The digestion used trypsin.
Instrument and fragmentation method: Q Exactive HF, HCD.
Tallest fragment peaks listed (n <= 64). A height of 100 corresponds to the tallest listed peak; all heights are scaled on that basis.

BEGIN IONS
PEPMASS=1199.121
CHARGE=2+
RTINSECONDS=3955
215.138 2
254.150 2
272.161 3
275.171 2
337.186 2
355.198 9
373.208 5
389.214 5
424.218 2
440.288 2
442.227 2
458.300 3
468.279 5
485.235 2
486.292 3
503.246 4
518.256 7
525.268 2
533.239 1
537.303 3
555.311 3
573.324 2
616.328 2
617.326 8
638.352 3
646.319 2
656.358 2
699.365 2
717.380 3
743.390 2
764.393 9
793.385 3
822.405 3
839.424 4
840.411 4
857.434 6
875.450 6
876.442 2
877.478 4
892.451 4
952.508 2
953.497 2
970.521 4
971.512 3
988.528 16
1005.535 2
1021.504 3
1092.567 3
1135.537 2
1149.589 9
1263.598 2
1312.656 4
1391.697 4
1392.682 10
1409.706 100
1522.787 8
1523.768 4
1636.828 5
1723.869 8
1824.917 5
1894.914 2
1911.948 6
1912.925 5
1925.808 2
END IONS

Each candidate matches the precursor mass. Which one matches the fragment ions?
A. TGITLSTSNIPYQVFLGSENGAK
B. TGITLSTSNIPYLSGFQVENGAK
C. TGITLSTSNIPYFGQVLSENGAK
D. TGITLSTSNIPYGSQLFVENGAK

The answer is TGITLSTSNIPYGSQLFVENGAK, option D. Match counts for b and y ions: 17 for A, 19 for B, 17 for C and 22 for D.

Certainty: 99%
Peak identities: int. IT (215.138), b3-H2O (254.150), b3 (272.161), y3 (275.171), b4-H2O (355.198), b4 (373.208), y4 (389.214), a5 (458.300), b5-H2O (468.279), b5 (486.292), y5 (518.256), int. PYGSQ (533.239), b6-H2O (555.311), b6 (573.324), y6 (617.326), int. PYGSQL (646.319), b7-H2O (656.358), b8-H2O (743.390), y7 (764.393), b9-H2O (857.434), b9 (875.450), y8 (877.478), b10-H2O (970.521), b10-NH3 (971.512), b10 (988.528), y9 (1005.535), y10 (1092.567), y11 (1149.589), y12 (1312.656), y13-H2O (1391.697), y13 (1409.706), y14 (1522.787), y15 (1636.828), y16 (1723.869), y17 (1824.917), y18-NH3 (1894.914), y18 (1911.948)